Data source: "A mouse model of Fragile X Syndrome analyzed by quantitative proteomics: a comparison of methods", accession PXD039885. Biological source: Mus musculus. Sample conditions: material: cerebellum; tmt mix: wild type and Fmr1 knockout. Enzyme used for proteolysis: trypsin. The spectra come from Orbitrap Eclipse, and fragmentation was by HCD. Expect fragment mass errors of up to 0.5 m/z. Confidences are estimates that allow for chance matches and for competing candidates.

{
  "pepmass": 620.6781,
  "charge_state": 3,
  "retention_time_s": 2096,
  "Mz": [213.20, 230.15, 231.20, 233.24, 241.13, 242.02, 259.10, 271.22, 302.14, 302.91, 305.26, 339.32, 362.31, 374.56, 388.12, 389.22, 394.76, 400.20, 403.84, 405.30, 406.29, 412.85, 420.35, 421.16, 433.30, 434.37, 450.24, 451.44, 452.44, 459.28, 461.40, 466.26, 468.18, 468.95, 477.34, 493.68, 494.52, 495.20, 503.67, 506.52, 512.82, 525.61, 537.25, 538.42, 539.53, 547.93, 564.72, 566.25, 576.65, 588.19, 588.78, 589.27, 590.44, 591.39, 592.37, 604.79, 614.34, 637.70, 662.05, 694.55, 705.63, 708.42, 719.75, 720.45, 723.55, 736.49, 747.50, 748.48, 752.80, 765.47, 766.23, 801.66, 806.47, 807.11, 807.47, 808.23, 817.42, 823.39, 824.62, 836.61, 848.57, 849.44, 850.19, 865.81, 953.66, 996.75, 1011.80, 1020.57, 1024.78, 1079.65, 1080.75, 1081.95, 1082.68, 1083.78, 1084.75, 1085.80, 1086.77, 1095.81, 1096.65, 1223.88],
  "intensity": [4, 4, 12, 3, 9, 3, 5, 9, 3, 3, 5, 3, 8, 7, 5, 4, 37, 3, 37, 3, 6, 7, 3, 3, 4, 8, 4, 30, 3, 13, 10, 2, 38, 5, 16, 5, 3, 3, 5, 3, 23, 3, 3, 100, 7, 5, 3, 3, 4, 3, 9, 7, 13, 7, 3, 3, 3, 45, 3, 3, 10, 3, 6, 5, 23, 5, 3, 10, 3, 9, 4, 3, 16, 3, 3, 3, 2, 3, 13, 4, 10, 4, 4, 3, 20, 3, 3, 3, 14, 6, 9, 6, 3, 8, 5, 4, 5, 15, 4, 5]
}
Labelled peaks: 406.29 [b1] | 451.44 [y1] | 452.44 [y1+i] | 477.34 [b6(2+)] | 512.82 [b7(2+)] | 538.42 [y2] | 539.53 [y2+i] | 637.70 [y3] | 705.63 [b11(2+) or b4-H2O] | 723.55 [b4] | 748.48 [y4-NH3] | 765.47 [y4] | 806.47 [b5-H2O] | 824.62 [b5] | 836.61 [y5] | 953.66 [b6] | 1024.78 [b7] | 1095.81 [b8] | 1096.65 [b8+i] | 1223.88 [b9]
Ranking:
  (+304.21)-TSETTEAAQVSK(+304.21) (99%)
Modified residues: a TMTpro tag on the N-terminus and a TMTpro tag on K12
Molecular formula: C66[13C]14H136N16[15N]4O29
Calculated mass: 1859.0133 Da
Precursor error: -0.5 ppm
Backbone bonds with an ion: 9 of 11
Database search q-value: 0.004
Order not shown by the fragments: S2-T4